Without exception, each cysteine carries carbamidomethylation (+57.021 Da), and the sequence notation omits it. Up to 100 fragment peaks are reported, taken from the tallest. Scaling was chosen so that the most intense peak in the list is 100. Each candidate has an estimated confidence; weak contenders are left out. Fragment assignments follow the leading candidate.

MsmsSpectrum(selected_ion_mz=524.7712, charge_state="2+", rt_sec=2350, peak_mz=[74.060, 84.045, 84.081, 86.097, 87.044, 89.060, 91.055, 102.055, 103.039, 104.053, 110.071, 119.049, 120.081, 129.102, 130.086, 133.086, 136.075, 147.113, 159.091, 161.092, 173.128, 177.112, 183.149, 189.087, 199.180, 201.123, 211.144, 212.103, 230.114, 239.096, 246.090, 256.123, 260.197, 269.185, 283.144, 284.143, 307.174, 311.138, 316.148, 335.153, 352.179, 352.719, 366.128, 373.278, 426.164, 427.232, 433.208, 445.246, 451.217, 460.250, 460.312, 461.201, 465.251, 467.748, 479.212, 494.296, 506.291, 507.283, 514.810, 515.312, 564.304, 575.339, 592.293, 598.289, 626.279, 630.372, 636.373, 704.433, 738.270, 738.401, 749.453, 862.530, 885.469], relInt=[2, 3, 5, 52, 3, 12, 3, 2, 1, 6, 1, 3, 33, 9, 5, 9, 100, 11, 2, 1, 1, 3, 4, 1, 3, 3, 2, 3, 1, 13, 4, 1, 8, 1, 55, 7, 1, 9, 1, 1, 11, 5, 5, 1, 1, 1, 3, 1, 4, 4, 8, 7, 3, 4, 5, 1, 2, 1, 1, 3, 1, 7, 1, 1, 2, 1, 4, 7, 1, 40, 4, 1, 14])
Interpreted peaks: 84.081 -> imm K-NH3, 86.097 -> imm L/I, 120.081 -> imm F, 129.102 -> y1-H2O, 130.086 -> y1-NH3, 136.075 -> imm Y, 147.113 -> y1, 173.128 -> internal SL-CO, 201.123 -> internal SL, 260.197 -> y2, 283.144 -> a2, 311.138 -> b2, 316.148 -> internal DSL, 366.128 -> internal YDS, 373.278 -> y3, 426.164 -> internal FYD, 460.312 -> y4, 479.212 -> internal YDSL, 575.339 -> y5, 738.401 -> y6, 885.469 -> y7
Candidate: YFYDSLIK
Certainty: secure
PTMs: none
Chemical formula: C52H73N9O14
Theoretical neutral mass: 1047.5277 Da
Error: +0.1 ppm
Intensity explained: 69%
Backbone bonds with an ion: 7 of 7
Species: Nezara viridula
Observed mass: 1047.528 Da
Order not shown by the fragments: none

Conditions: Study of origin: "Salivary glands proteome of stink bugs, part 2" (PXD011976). This one is from Nezara viridula. Cleaved with trypsin. Acquisition instrument: Q Exactive Plus.